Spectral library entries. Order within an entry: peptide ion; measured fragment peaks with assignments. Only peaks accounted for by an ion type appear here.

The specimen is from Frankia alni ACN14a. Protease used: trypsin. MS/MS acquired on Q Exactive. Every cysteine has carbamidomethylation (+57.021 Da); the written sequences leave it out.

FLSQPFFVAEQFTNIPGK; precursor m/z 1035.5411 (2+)
147.113	8	y1
155.082	2	int PG
186.124	3	y2-18
198.088	3	int SQ-18
201.123	3	int LS
204.134	13	y2
216.098	14	int SQ
217.134	12	int PF-28
219.150	2	int FV-28
233.165	61	a2
245.129	17	int PF
247.144	2	int FV
261.160	49	b2
267.149	2	int FF-28
283.176	5	y3-18
295.143	3	int FF
301.187	100	y3
311.172	4	int LSQ-18
329.144	3	int AEQ
329.183	3	int LSQ
330.181	7	b3-18
345.155	2	int FTN-18
348.191	10	b3
363.164	4	int FTN
392.197	22	int PFF
414.271	7	y4
448.255	2	a4
458.240	7	b4-18
460.218	2	int SQPF
476.254	6	b4
528.315	5	y5
562.304	6	int PFFVA
629.364	7	y6
691.341	9	int PFFVAE
776.428	9	y7
852.940	2	y15-18(2+)
853.439	4	y15-17(2+)
887.460	3	y8-17
904.481	8	y8
949.475	2	b8-17
1033.529	10	y9
1087.546	3	y10-17
1104.569	21	y10
1203.637	13	y11
1276.645	2	b11-18
1277.627	5	b11-17
1294.646	23	b11
1350.708	9	y12
1497.777	4	y13
1594.831	24	y14
Posterior probability: 0.99